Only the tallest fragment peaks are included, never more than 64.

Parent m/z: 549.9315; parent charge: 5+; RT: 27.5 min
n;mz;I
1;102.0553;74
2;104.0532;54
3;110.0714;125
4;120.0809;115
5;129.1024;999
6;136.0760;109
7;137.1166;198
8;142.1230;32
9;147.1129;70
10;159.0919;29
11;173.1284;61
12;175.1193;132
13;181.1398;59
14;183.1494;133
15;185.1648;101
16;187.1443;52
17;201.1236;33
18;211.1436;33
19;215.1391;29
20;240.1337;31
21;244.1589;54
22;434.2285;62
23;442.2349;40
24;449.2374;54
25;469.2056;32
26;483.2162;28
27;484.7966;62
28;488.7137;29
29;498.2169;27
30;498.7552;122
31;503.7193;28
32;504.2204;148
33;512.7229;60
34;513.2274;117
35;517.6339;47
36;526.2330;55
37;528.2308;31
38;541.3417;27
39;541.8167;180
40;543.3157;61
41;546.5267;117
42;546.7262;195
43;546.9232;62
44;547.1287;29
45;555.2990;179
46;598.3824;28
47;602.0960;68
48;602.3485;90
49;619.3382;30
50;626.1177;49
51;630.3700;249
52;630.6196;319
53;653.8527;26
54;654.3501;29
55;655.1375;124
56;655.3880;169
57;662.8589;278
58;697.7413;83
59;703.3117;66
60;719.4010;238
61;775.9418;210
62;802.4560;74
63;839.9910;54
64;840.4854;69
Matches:
1) KVLGEKGKNIKIISKIENHEGVRR (0.99)
PTMs: none | Error: +2.7 ppm | Share of listed intensity explained: 36% | Organism: Homo sapiens | Stretches of unproven order: K1-L3, G4-K6, G7-I10, N18-E20, G21-R23
Marked peaks: 102.0553 immonium E; 110.0714 immonium H; 175.1193 y1; 211.1436 b2-NH3; 244.1589 y4^2; 434.2285 y7^2; 442.2349 y11^3; 498.7552 y8^2; 517.6339 y13^3; 546.5267 p-NH3^5; 546.7262 p-NH3^5 iso1; 546.9232 p-NH3^5 iso2; 547.1287 p-NH3^5 iso3; 555.2990 y9^2; 598.3824 b11^2; 619.3382 y10^2; 653.8527 y11-H2O^2; 654.3501 y11-NH3^2; 662.8589 y11^2; 697.7413 y18^3; 719.4010 y12^2; 775.9418 y13^2; 802.4560 y21^3; 839.9910 y14^2; 840.4854 y14^2 iso1

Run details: Species of origin: Homo sapiens. Recorded for this sample: material: cell lysate; method: SILAC, Q Exactive; silac pair: MCF-10A vs MCF-7. The peptides come from proteins digested with trypsin. These are HCD spectra.